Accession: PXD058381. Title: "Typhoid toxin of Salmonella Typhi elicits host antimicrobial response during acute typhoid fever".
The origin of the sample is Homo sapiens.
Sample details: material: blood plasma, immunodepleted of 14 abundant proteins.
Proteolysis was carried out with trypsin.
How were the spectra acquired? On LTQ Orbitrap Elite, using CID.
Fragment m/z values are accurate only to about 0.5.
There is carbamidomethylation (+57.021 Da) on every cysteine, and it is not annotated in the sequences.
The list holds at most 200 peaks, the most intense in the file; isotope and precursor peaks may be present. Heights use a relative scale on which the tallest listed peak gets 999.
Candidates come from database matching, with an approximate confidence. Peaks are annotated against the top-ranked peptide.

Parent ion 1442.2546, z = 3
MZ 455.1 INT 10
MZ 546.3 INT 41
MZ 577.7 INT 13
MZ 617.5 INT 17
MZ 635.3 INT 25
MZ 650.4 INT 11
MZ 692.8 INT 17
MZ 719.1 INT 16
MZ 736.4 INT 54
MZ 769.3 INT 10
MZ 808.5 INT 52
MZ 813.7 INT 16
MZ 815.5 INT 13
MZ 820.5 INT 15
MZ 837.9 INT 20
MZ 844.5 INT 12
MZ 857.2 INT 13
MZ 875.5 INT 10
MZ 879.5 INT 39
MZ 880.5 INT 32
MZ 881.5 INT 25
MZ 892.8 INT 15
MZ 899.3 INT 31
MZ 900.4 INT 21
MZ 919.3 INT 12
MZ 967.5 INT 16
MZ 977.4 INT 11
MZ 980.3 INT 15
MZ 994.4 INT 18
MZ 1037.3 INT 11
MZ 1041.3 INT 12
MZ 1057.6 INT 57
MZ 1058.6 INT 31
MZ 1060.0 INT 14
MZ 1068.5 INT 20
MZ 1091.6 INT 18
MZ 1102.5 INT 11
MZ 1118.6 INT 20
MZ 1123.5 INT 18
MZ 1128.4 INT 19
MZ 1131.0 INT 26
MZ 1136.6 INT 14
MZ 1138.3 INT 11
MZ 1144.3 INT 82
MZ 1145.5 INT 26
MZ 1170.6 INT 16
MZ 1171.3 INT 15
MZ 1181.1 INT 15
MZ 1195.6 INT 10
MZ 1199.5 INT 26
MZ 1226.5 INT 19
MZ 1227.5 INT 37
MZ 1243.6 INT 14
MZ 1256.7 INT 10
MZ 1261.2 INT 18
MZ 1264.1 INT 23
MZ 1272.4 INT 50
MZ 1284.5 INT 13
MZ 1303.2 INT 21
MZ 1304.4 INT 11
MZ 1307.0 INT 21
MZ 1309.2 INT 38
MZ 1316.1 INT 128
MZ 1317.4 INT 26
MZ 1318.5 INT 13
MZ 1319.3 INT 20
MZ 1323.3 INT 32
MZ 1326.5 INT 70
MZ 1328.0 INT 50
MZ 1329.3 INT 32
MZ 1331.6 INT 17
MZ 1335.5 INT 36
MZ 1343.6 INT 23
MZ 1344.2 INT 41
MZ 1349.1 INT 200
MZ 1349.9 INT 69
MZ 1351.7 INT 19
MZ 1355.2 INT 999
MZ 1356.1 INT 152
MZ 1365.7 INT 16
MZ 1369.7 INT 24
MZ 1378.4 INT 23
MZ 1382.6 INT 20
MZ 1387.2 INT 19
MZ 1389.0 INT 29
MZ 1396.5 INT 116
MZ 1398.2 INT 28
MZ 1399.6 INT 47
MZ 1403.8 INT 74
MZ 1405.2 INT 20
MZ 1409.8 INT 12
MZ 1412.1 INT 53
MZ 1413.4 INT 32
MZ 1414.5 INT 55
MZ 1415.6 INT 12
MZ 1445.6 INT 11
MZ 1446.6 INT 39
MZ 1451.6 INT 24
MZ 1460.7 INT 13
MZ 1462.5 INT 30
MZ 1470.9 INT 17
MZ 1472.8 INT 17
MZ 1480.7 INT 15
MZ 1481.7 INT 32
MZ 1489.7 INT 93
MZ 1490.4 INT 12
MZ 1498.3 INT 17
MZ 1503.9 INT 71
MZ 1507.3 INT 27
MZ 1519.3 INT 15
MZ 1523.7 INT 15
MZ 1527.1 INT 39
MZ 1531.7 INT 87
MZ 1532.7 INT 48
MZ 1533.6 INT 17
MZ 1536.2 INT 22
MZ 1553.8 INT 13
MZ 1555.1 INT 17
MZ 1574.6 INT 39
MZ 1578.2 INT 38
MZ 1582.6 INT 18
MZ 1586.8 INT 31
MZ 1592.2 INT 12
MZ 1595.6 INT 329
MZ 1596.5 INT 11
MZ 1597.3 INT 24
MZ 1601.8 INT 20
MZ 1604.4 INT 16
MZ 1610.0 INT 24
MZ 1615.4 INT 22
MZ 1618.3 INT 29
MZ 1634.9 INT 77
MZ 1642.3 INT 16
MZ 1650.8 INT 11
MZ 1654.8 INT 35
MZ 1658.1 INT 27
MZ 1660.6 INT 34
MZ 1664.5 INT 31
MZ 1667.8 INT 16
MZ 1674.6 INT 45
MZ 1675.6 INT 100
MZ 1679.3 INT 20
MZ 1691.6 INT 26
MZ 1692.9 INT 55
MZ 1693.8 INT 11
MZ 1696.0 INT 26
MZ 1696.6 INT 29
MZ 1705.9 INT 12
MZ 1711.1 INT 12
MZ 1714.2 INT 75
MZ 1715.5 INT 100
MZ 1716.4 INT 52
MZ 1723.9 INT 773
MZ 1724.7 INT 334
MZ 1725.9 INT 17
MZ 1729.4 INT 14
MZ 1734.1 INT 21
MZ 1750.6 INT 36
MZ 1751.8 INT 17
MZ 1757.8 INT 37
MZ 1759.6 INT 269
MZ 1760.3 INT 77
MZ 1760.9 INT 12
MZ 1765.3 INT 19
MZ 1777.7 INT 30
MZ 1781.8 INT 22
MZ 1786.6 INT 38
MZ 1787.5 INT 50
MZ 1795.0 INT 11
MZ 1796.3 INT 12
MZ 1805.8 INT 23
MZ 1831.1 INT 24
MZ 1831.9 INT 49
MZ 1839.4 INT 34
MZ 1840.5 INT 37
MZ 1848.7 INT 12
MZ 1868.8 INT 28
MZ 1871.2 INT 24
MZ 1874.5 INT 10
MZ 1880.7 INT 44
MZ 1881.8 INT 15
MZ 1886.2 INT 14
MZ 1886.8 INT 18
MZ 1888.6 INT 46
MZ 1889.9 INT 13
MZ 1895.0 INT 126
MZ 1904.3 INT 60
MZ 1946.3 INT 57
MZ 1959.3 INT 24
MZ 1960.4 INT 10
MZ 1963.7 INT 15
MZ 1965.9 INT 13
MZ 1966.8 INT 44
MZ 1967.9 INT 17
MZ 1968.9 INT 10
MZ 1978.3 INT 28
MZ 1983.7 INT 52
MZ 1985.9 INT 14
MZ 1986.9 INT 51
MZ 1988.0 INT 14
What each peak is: 736.4 (y6) | 899.3 (y7 +Y) | 1144.3 (y10 +SGT) | 1272.4 (y11 +Q) | 1531.7 (y13 +VC) | 1691.6 (y14 +C) | 1403.8 (y24++) | 1489.7 (y26++ +N(deam)G) | 1595.6 (y28++ +PN) | 1723.9 (y30++ +PC) | 1759.6 (y31++ +A) | 1839.4 (y32++ +C) | 1355.2 (y35+++ +PCQ) | 1462.5 (b12) | 1675.6 (b14 +GR) | 1986.9 (b17 +PTL) | 1527.1 (b26++) | 1414.5 (y12-H2O) | 1349.1 (y35-H2O+++) | 900.4 (y7 iso1) | 1145.5 (y10 iso1) | 1415.6 (y12-H2O iso1) | 1532.7 (y13 iso1) | 1988.0 (b17 iso1)
Sequence: FDPCQCAPCPNN(deam)GRPTLSGTECLCVCQSGTYGENCEK
Confidence: likely
Neutral mass: 4323.742 Da